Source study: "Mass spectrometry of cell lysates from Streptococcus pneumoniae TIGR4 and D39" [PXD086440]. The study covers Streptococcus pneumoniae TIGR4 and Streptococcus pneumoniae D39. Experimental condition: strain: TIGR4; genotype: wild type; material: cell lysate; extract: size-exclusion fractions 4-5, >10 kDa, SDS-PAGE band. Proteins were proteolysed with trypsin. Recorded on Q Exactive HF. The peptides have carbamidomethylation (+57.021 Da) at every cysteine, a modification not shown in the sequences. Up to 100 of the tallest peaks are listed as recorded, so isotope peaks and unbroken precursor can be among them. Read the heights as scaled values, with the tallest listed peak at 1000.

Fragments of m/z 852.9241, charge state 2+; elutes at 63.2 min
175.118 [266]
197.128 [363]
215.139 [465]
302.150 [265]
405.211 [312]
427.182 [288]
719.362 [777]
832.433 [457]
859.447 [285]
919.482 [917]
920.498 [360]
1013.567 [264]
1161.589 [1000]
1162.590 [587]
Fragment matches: y1 (175.12) | a2 (215.14) | y3 (405.21) | b4-H2O (427.18) | y6 (719.36) | y8 (919.48) | y10 (1161.59) | y10 isotope (1162.59)
Peptide matches:
1) EISDVNQSISNLTER	good, 90%
Mods: none
Share of listed intensity explained: 70%
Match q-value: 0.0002
Source protein: DnaB/C C-terminal domain-containing protein (SPD_1405, A0A0H2ZNT4)
Protein positions: 61-75
Precursor neutral mass: 1703.834 Da